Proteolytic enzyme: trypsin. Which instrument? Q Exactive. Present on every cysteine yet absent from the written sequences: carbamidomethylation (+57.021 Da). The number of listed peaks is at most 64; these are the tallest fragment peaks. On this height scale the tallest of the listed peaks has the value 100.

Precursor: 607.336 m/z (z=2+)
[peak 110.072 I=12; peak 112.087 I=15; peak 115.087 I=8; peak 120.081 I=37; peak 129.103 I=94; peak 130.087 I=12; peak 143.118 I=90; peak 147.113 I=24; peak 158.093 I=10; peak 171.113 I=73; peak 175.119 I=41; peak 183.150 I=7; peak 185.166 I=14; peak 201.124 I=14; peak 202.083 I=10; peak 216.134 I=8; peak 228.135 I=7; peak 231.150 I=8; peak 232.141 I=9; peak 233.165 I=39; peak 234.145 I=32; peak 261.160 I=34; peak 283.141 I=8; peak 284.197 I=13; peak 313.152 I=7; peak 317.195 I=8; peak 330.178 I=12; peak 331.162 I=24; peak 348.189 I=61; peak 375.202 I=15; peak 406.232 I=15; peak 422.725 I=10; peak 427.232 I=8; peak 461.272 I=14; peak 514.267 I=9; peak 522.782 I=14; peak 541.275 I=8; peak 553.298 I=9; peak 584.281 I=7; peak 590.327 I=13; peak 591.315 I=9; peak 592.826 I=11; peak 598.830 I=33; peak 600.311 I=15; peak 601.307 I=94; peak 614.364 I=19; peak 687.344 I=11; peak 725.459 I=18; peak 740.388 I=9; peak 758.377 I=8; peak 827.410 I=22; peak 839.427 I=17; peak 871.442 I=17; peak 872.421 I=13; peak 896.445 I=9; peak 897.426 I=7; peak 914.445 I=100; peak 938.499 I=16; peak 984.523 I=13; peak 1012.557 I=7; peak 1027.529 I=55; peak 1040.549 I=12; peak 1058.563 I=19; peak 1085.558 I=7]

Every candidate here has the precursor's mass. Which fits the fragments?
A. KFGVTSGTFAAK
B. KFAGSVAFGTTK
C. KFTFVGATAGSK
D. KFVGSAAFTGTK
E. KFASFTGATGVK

D
b and y ions matched: 3 for A, 6 for B, 5 for C, 8 for D and 3 for E.

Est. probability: 0.99
Identified fragments: y1+ (147.113), y4+ (406.232), y5+ (553.298), y7++ (348.189), y9+ (839.427), y10+ (938.499), y11+ (1085.558), b6+ (590.327), y1-H2O+ (129.103), y1-NH3+ (130.087), parent-NH3++ (598.830), Imm-F (120.081)